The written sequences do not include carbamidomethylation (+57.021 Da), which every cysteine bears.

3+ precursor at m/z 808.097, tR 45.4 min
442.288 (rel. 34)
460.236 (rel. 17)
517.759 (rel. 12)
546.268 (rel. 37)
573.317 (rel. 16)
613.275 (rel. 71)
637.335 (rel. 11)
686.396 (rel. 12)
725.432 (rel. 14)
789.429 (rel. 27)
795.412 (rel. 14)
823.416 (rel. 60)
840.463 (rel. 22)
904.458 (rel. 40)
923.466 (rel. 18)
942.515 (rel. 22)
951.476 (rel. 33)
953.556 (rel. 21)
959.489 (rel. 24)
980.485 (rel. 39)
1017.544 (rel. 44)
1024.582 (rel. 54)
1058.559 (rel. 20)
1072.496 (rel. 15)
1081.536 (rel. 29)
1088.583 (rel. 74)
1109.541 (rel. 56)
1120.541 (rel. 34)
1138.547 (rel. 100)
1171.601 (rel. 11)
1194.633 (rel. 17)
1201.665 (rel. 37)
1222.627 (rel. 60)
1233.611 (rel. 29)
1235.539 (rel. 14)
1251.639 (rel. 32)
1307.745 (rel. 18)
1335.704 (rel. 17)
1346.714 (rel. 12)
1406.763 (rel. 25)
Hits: {"YTNPDVVVAVILGTGTNAAYVER": "90%"}
Formula: C108H172N28O35
Monoisotopic mass: 2421.2540 Da
Intensity explained: 26%
Bonds covered: 8 of 22
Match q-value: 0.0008
Stretches of unproven order: Y1-A9, T16-A18, A19-R23
Explained peaks: 637.335 [y5], 923.466 [y8], 959.489 [b9], 980.485 [y9], 1058.559 [b10], 1081.536 [y10], 1120.541 [y11-H2O], 1138.547 [y11], 1251.639 [y12], 1346.714 [y13-H2O]

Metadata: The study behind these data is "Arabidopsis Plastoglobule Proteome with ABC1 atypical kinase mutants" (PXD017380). Sample source (organism): Arabidopsis thaliana. Conditions of this sample: strain: Col-0; time: 2.5 weeks growth; medium: soil, 16 hour photoperiod. Proteins were digested with trypsin. Instrument for these spectra: Q Exactive.